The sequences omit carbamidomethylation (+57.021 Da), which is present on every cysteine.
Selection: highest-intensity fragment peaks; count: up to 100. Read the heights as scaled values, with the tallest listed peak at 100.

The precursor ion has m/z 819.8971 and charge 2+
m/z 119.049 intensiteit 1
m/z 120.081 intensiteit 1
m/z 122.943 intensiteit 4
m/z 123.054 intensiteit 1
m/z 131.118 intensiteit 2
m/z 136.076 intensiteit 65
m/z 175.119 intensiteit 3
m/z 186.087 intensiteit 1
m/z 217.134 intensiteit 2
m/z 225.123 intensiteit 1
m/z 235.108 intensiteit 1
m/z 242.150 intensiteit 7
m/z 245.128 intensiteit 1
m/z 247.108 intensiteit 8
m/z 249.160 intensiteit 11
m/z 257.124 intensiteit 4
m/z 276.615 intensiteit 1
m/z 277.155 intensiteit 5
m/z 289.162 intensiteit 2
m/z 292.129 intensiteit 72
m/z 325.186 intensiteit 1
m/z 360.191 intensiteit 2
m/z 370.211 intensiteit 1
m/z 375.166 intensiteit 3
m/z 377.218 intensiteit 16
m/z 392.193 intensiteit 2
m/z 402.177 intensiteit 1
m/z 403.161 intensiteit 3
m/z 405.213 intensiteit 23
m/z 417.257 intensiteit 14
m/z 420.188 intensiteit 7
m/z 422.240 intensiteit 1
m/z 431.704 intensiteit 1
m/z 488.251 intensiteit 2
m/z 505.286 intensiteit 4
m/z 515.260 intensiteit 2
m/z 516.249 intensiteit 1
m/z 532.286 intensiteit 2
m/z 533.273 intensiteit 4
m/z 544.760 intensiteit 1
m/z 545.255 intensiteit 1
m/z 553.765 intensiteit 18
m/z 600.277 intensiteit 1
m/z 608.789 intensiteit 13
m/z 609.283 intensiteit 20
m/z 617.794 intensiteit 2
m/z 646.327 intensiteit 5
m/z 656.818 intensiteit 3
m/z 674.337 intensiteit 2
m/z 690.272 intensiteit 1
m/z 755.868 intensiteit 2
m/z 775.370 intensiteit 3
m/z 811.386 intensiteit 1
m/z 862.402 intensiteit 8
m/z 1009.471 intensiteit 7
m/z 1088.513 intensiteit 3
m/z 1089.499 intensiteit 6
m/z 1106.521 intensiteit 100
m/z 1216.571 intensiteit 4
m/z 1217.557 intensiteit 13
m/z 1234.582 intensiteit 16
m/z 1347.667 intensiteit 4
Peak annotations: y1 +R at 175.119, y2 +N at 289.162, y3 +K at 417.257, y4 +D at 532.286, y5 +N at 646.327, y6 +E at 775.370, y7 +S at 862.402, y7++ at 431.704, y8 +F at 1009.471, y9 +P at 1106.521, y9++ at 553.765, y10 +Q at 1234.582, y10++ at 617.794, y11 +I at 1347.667, y11++ at 674.337, y12++ +Y at 755.868, b3 +GAY at 292.129, b4 +I at 405.213, b5 +Q at 533.273, y9-H2O at 1088.513, y9-H2O++ at 544.760, y9-NH3++ at 545.255, y10-H2O at 1216.571, y10-NH3 at 1217.557, y10-H2O++ at 608.789, y10-NH3++ at 609.283, b5-H2O at 515.260, b5-NH3 at 516.249, b10-H2O at 1089.499, a4 at 377.218, prec-NH3++ at 811.386, internal-PF-CO at 217.134, internal-AY at 235.108, internal-IQ at 242.150, internal-PF at 245.128, internal-YI-CO at 249.160, internal-YI at 277.155, internal-PFSEND at 690.272, immonium F at 120.081, immonium Y at 136.076
Top hit: GAYIQPFSENDKNR - 99%
Modified residues: none; Formula: C71H107N21O24; Monoisotopic mass: 1637.7798 Da; Precursor error: -0.1 ppm; Matched intensity: 89%; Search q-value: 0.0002; Source protein: Major outer membrane protein OmpA (PBR_1963, D8DWD3); Position in protein: 353-366; Protein's organism: Segatella baroniae; Order taken from the database: G1-A2

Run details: The sample originates from Segatella baroniae B14. The sample: strain: B14; material: cells; medium: M2-B. Digestion was done with trypsin. Instrument and fragmentation method: Q Exactive HF, HCD.